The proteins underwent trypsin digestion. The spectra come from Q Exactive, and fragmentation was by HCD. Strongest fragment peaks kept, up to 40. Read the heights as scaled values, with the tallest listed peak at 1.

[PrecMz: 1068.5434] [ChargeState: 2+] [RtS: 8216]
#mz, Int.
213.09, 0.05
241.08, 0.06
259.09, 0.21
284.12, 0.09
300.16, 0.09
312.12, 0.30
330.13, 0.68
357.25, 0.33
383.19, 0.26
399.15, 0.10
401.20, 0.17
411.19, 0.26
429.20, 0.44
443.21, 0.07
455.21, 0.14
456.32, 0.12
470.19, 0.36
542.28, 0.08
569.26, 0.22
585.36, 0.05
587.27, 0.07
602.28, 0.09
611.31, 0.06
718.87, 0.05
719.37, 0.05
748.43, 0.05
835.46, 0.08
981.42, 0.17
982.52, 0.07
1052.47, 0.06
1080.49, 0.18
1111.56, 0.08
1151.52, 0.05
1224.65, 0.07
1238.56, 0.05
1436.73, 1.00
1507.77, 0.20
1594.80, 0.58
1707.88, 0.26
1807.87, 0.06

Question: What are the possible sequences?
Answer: EEAVISAPDLEFSYEVPLK
Chance of being right: 99%

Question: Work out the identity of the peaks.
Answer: 357.25 [y3], 456.32 [y4], 585.36 [y5], 748.43 [y6], 835.46 [y7], 982.52 [y8], 1111.56 [y9], 1224.65 [y10], 1436.73 [y12], 718.87 [y12^2], 1507.77 [y13], 1594.80 [y14], 1707.88 [y15], 259.09 [b2], 330.13 [b3], 429.20 [b4], 542.28 [b5], 241.08 [b2-H2O], 312.12 [b3-H2O], 411.19 [b4-H2O], 611.31 [b6-H2O], 401.20 [a4], 213.09 [PD internal], 284.12 [APD internal], 300.16 [EAV internal], 455.21 [PDLE internal], 602.28 [PDLEF internal], 719.37 [y12^2 13C]

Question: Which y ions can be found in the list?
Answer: y3, y4, y5, y6, y7, y8, y9, y10, y12, y13, y14 and y15.

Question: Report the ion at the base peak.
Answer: The identity of the m/z 1436.73 peak is y12: the last 12 residues (PDLEFSYEVPLK), charge 1+.

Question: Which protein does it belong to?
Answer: CTP synthase (pyrG, O67353), residues 231 to 249.

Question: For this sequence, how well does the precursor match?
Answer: Calculated m/z: 1068.5410; error: +2.3 ppm.